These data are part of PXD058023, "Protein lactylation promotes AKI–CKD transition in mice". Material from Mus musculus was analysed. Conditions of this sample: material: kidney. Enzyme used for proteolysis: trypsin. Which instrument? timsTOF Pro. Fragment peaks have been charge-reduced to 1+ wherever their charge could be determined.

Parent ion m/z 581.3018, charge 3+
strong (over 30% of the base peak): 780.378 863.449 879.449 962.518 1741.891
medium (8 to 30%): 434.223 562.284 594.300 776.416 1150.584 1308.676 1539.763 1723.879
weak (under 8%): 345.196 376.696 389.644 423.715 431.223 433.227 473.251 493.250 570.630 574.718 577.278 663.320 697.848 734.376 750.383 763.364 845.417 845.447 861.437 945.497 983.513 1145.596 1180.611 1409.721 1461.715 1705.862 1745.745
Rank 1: QHINTWVSK[+86.0368]QTEGK
Confidence: 90%
Formula: C76H120N22O25
Mass error: +2.3 ppm
Cleavages seen: 8 of 13
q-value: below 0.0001
Protein match: Leukocyte elastase inhibitor (Serpinb9, O08797)
Residues: 130-143
Order taken from the database: Q1-N4, E12-K14
Assignments:
- y7-NH3++, 423.715
- b7-H2O++, 431.223
- y4+, 434.223
- y8-NH3++, 473.251
- b4+, 493.250
- y5+, 562.284
- b5-NH3+, 577.278
- b5+, 594.300
- y6+, 776.416
- b6+, 780.378
- b7-H2O+, 861.437
- y7+, 863.449
- b7+, 879.449
- y8-NH3+, 945.497
- y8+, 962.518
- b9+, 1180.611
- b10+, 1308.676
- b11+, 1409.721
- precursor+, 1741.891